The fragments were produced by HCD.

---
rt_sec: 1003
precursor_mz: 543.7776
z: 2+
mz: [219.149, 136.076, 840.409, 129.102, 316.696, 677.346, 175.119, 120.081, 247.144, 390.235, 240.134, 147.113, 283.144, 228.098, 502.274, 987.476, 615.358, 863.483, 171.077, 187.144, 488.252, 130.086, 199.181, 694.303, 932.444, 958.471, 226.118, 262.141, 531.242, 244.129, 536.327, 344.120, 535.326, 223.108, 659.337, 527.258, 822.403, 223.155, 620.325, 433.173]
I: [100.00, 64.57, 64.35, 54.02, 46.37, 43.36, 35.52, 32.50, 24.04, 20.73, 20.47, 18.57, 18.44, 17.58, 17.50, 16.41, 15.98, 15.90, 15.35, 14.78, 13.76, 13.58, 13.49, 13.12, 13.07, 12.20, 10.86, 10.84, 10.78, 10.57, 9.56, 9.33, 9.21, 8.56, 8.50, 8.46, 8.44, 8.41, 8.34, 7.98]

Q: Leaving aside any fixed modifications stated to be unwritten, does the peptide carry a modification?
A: No, there is none to report.

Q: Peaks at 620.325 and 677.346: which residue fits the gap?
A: For a gap of 57.021, the match is glycine (G), with residue mass 57.021.

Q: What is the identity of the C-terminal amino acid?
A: Lysine [K].

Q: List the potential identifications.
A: VFYGTEKDK
Reliability: 99%

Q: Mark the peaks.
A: 120.081 -> imm F, 129.102 -> y1-H2O+, 130.086 -> y1-NH3+, 136.076 -> imm Y, 147.113 -> y1+, 219.149 -> a2+, 244.129 -> y2-H2O+, 247.144 -> b2+, 262.141 -> y2+, 390.235 -> y3+, 620.325 -> y5+, 659.337 -> y6-H2O+, 677.346 -> y6+, 822.403 -> y7-H2O+, 840.409 -> y7+, 987.476 -> y8+

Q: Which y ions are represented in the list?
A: y1, y2, y3, y5, y6, y7 and y8.

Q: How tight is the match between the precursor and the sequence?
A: +1.2 ppm, based on a calculated m/z of 543.7769.

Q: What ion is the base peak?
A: The peak at m/z 219.149 is assigned to a2+, which represents the first 2 residues (VF), charge 1+, minus CO.

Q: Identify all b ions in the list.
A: b2.